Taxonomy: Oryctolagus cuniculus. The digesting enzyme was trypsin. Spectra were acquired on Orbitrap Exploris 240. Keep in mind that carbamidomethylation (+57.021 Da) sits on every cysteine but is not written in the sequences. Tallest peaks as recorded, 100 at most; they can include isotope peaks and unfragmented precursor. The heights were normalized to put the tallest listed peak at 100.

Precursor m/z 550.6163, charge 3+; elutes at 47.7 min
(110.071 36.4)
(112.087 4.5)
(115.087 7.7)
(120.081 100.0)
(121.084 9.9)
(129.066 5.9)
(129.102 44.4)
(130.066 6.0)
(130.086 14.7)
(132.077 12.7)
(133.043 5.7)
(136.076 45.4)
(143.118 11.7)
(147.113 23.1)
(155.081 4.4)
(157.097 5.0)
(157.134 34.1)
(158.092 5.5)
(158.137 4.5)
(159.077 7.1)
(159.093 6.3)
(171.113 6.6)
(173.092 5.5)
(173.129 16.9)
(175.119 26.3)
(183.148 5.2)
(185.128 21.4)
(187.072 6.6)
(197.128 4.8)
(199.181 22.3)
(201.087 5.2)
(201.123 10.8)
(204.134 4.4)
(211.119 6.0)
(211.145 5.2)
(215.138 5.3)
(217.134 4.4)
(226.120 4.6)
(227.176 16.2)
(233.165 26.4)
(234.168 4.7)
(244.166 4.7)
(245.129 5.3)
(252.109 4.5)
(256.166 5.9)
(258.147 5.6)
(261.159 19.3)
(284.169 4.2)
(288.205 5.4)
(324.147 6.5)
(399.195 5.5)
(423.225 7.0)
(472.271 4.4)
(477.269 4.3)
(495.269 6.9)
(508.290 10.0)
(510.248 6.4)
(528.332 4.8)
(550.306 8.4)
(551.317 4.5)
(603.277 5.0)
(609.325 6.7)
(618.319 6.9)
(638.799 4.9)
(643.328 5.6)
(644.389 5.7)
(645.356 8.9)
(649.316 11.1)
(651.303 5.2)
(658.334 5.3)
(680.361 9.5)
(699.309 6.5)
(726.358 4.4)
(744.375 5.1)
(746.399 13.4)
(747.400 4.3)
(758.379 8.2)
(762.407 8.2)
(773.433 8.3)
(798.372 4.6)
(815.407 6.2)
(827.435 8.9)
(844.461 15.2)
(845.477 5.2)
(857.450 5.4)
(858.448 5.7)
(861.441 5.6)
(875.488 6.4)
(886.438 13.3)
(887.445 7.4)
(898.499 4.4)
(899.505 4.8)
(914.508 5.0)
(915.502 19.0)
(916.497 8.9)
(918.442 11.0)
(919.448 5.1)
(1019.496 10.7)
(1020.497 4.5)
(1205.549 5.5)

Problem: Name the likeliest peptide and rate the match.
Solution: FLLAGETGDTHGLYR (confident, 99%)

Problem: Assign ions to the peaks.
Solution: 175.119 (y1) | 508.290 (y4) | 645.356 (y5) | 746.399 (y6) | 918.442 (y8) | 1019.496 (y9) | 510.248 (y9++) | 1205.549 (y11) | 603.277 (y11++) | 638.799 (y12++) | 261.159 (b2) | 158.092 (y1-NH3) | 886.438 (b9-H2O) | 233.165 (a2) | 110.071 (Imm-H) | 112.087 (Imm-R-NH3) | 120.081 (Imm-F) | 136.076 (Imm-Y) | 121.084 (Imm-F isotope) | 234.168 (a2 isotope) | 747.400 (y6 isotope) | 887.445 (b9-H2O isotope) | 919.448 (y8 isotope) | 1020.497 (y9 isotope)
Likely also present: NCFASVFEK [z=2] - 147.113 (y1) | 423.225 (y3) | 609.325 (y5) | 680.361 (y6) | 827.435 (y7)